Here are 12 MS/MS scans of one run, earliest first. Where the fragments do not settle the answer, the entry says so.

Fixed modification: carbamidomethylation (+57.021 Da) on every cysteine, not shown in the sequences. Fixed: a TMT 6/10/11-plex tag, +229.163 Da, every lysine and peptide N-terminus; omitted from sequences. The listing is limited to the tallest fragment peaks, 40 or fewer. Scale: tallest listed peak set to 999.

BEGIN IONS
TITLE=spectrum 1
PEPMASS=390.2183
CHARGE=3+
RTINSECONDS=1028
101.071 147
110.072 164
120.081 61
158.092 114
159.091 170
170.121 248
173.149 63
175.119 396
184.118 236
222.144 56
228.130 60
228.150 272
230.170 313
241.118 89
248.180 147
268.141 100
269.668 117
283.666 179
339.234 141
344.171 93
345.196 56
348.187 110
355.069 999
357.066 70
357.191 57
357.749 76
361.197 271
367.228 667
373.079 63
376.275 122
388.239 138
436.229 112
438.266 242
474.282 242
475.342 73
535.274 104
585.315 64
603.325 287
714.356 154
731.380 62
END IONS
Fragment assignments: Imm-Q at 101.071 | Imm-H at 110.072 | y1-NH3 at 158.092 | Imm-W at 159.091 | y1 at 175.119 | b1²⁺ at 184.118 | whole tag at 230.170 | b3²⁺ at 283.666 | a1 at 339.234 | y2-NH3 at 344.171 | b4²⁺ at 348.187 | y5-H2O²⁺ at 357.191 | y2 at 361.197 | b1 at 367.228 | b2 at 438.266 | y3 at 474.282 | y4-H2O at 585.315 | y4 at 603.325 | y5-NH3 at 714.356 | y5 at 731.380
Potential peptides:
1) HAQELWR, 0.99

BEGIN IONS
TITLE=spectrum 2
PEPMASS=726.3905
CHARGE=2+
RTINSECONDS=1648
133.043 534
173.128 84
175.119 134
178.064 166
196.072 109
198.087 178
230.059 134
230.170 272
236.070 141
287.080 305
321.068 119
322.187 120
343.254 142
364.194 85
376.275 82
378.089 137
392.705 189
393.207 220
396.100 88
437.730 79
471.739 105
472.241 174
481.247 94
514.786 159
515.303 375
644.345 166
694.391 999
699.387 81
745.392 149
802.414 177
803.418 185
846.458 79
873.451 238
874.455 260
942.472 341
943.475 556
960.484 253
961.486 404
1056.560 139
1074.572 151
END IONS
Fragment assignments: Imm-C(cam) at 133.043 | whole tag at 230.170 | y1 at 376.275
Potential peptides:
1) MSEICPEK, 0.60

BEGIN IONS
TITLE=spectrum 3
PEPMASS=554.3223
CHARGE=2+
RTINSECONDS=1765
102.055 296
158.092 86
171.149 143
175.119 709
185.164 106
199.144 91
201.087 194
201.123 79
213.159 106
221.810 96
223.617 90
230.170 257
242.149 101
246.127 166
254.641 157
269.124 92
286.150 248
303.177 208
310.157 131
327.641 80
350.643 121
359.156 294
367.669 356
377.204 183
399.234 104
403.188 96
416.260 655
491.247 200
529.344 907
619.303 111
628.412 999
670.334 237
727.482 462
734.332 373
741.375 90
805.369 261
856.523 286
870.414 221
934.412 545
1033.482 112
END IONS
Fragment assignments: y1-NH3 at 158.092 | y1 at 175.119 | whole tag at 230.170
Potential peptides:
1) SMISTLAR, 0.60

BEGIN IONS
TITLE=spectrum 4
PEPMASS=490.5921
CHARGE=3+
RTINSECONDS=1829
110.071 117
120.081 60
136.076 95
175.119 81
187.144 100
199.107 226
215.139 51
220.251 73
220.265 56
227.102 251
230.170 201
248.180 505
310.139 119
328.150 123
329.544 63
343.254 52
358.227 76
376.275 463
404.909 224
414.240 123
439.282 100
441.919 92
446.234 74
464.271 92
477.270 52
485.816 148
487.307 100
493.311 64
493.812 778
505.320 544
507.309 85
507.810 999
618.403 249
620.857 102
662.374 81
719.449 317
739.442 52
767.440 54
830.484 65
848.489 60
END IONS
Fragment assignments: Imm-F at 120.081 | Imm-Y at 136.076 | y1 at 175.119 | whole tag at 230.170 | b1 at 358.227 | y4 at 446.234
Potential peptides:
1) QFLQYDAAER, 0.90

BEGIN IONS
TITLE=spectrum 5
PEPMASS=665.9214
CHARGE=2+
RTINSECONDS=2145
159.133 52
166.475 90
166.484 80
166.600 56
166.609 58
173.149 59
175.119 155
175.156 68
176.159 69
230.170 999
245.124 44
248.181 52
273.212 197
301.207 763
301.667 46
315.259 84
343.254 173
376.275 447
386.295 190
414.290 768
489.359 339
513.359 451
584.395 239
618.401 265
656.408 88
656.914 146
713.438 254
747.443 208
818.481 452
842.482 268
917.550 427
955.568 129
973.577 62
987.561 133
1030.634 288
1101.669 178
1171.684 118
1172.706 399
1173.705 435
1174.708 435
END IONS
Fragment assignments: whole tag at 230.170 | a1 at 273.212 | b1 at 301.207 | y1 at 376.275 | a2 at 386.295 | b2 at 414.290 | y2 at 489.359 | b3 at 513.359 | b4 at 584.395 | y3 at 618.401 | prec-H2O²⁺ at 656.914 | b5 at 713.438 | y4 at 747.443 | y5 at 818.481 | b6 at 842.482 | y6 at 917.550 | b7 at 955.568 | y7 at 1030.634
Potential peptides:
1) AIVAEELK, 0.99

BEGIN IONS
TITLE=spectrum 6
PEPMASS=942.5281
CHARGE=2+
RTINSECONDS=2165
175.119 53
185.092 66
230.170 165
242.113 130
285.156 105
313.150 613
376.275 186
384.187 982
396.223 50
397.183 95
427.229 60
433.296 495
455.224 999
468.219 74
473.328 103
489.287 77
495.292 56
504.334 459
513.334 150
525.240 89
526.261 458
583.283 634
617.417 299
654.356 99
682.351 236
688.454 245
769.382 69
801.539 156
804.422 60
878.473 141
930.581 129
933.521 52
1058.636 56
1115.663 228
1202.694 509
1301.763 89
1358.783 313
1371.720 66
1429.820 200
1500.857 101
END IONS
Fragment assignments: whole tag at 230.170 | y1 at 376.275 | b3 at 489.287 | y2 at 513.334 | prec-H2O²⁺ at 933.521 | b11 at 1371.720
Potential peptides:
1) STAPELDLSLDHK, 0.90

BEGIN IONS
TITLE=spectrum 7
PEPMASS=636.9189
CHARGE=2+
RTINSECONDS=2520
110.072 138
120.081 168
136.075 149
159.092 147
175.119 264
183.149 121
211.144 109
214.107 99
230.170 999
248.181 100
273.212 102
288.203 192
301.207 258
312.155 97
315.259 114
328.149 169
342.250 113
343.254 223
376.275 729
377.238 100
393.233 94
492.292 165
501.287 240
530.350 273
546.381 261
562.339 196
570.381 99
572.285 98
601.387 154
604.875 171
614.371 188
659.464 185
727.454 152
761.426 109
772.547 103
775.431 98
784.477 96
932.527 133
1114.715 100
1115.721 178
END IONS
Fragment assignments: whole tag at 230.170 | a1 at 273.212 | b1 at 301.207 | y1 at 376.275 | b3 at 501.287 | y3 at 546.381 | b4 at 614.371 | y4 at 659.464 | b5 at 727.454 | y5 at 772.547 | b6 at 784.477
Potential peptides:
1) AAEILGIK, 0.80
2) AAELLGLK, 0.20

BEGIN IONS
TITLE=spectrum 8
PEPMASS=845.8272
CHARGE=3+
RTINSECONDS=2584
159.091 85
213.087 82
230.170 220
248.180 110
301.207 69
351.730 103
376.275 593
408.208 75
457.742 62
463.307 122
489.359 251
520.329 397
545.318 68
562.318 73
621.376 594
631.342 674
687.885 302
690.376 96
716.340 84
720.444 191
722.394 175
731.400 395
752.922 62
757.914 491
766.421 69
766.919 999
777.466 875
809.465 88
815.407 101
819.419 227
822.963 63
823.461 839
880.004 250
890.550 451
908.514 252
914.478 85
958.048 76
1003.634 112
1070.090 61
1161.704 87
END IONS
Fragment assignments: whole tag at 230.170 | b2²⁺ at 351.730 | y1 at 376.275 | y2 at 463.307 | y3 at 520.329 | b6²⁺ at 545.318 | y4 at 621.376 | b8²⁺ at 631.342 | b9²⁺ at 687.885 | y5 at 720.444 | b10-H2O²⁺ at 722.394 | b10²⁺ at 731.400 | b11-H2O²⁺ at 757.914 | b11²⁺ at 766.919 | y6 at 777.466 | b12²⁺ at 823.461 | b13²⁺ at 880.004 | y7 at 890.550 | b14²⁺ at 908.514 | b15²⁺ at 958.048 | y8 at 1003.634 | y10 at 1161.704
Potential peptides:
1) KDNTATGDISAIIGVTGSK, 0.99

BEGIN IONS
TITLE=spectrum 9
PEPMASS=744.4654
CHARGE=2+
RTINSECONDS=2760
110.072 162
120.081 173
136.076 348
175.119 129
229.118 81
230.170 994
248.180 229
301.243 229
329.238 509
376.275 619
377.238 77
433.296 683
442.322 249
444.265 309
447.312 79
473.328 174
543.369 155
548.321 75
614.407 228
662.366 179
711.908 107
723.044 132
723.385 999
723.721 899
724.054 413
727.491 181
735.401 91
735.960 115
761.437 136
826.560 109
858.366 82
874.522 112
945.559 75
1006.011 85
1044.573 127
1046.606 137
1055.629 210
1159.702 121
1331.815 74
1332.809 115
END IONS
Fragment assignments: whole tag at 230.170 | a1 at 301.243 | b1 at 329.238 | y1 at 376.275 | y2 at 433.296 | b2 at 442.322 | b3 at 543.369 | y3 at 548.321 | b4 at 614.407 | y4 at 662.366 | b5 at 727.491 | y5 at 761.437 | b6 at 826.560 | y6 at 874.522 | y7 at 945.559 | y8 at 1046.606 | b8 at 1055.629
Potential peptides:
1) VLTALVNDGK, 0.99

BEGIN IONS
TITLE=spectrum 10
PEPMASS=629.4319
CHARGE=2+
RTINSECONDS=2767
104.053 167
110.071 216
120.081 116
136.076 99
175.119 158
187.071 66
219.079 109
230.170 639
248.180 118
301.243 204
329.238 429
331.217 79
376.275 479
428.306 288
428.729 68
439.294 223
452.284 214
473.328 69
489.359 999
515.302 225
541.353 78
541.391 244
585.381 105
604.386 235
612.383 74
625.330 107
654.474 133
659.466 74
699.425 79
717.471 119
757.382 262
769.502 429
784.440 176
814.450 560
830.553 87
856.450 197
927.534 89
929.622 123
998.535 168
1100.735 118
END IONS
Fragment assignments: whole tag at 230.170 | a1 at 301.243 | b1 at 329.238 | y1 at 376.275 | b2 at 428.306 | y2 at 489.359 | b3 at 541.391 | y3 at 604.386 | b4 at 654.474 | y4 at 717.471 | b5 at 769.502 | y5 at 830.553 | y6 at 929.622
Potential peptides:
1) VVILDIK, 0.99

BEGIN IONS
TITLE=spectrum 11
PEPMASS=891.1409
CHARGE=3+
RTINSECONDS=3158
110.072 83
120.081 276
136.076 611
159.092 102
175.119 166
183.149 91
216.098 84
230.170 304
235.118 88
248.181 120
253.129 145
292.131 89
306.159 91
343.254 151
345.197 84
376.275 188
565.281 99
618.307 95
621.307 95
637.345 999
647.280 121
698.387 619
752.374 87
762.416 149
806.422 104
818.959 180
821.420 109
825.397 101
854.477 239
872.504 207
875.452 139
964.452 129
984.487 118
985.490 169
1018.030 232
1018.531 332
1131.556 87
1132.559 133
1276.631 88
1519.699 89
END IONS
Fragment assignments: Imm-H at 110.072 | Imm-Y at 136.076 | y1 at 175.119 | whole tag at 230.170 | y8 at 825.397 | b7-H2O at 854.477 | b7 at 872.504
Potential peptides:
1) AAQSTLAPILYM[+15.9949]DLLAQAGEHGR, 0.60

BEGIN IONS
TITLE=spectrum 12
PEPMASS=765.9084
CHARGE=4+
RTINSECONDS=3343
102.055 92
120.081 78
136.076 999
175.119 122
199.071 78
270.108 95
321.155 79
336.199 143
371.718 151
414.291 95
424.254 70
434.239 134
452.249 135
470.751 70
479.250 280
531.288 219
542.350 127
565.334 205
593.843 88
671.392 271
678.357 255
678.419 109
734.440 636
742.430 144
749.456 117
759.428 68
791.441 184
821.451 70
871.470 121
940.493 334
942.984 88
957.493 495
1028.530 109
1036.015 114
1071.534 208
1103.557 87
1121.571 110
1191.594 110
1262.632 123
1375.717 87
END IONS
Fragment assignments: Imm-E at 102.055 | Imm-Y at 136.076 | y1 at 175.119 | b2 at 414.291 | int PGPSL at 452.249 | y8²⁺ at 479.250 | b3 at 542.350 | int PGPSLI at 565.334 | b4 at 671.392 | b5 at 742.430 | b6 at 871.470 | b7-H2O at 940.493 | y8 at 957.493 | y9 at 1028.530 | b8-H2O at 1103.557 | b8 at 1121.571 | y10 at 1191.594 | y11 at 1262.632 | y12 at 1375.717
Potential peptides:
1) AIQEAESYPGPSLIIAYAPCINQGIR, 0.90

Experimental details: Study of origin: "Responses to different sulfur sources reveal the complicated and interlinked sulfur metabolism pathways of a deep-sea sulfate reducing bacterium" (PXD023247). Taxonomy: Oceanidesulfovibrio marinus. Sample details: run type: fraction series; strain: CS1; material: cells. Proteolysis was carried out with trypsin. Instrument used: Q Exactive Plus. Fragmentation used: HCD.